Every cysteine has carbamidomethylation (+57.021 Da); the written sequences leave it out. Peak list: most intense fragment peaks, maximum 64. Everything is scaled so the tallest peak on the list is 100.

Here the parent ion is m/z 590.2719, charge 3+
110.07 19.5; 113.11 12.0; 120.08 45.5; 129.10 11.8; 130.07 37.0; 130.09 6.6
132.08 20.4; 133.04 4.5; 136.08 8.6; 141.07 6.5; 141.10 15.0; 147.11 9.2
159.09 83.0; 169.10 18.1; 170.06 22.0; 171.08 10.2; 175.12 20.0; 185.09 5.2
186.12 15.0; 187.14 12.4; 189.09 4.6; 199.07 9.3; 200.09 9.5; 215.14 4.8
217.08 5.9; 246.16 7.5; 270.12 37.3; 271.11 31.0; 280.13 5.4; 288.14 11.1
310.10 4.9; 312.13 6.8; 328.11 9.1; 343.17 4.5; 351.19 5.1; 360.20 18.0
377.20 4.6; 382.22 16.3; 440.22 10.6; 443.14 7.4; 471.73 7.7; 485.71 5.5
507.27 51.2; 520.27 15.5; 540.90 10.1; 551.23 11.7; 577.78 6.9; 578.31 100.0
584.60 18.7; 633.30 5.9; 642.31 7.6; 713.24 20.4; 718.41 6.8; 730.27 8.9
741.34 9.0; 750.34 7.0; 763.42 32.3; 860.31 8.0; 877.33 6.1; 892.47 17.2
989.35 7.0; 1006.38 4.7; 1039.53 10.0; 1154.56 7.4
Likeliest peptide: unknown
Observed mass: 1767.794 Da

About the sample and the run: Taxon: Homo sapiens. Proteins were digested with trypsin. Note that the data were acquired on Q Exactive with HCD fragmentation.